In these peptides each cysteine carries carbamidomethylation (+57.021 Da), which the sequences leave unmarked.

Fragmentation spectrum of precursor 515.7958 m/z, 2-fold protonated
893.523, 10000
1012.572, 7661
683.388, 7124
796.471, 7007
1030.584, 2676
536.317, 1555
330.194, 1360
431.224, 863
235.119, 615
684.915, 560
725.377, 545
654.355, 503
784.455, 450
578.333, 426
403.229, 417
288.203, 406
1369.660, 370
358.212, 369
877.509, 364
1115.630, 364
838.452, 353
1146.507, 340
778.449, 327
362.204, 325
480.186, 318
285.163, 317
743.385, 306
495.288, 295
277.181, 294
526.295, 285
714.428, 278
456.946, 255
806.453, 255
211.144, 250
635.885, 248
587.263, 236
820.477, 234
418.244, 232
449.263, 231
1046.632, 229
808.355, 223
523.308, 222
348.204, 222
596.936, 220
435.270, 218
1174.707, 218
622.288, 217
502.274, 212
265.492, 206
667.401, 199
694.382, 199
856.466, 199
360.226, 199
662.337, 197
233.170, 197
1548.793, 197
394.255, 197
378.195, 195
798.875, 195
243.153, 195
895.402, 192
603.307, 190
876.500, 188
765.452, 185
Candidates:
#1 HPLFTFLR (prob. 0.99)
Modifications: none | Formula: C51H75N13O10 | Mass error: +1.0 ppm | Matched intensity: 63% | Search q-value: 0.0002 | Source protein: Glutathione peroxidase 1 (Gpx1, P11352) | Protein's organism: Mus musculus | Specificity: one end was not made by the enzyme | Order taken from the database: none
Peak annotations: 893.523 = y7, 683.388 = y5, 796.471 = y6, 1030.584 = precursor, 536.317 = y4, 330.194 = b3-H2O, 235.119 = b2, 725.377 = b6-H2O, 288.203 = y2, 358.212 = int PLF, 838.452 = b7-H2O, 778.449 = y6-H2O, 362.204 = int LFT, 743.385 = b6, 211.144 = int PL, 418.244 = y3-NH3, 348.204 = b3, 435.270 = y3, 856.466 = b7, 876.500 = y7-NH3

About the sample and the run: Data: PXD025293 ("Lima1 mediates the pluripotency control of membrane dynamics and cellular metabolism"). Biological source: Mus musculus. Sample details: treatment: proximity-dependent biotinylation of Lima1 interactors; extract: anti-biotin antibody enrichment of biotinylated peptides. The peptides result from digestion with trypsin. Measurements were performed with timsTOF Pro as the instrument. Multiply charged fragments may be listed at their singly charged m/z, since the data were charge-deconvoluted.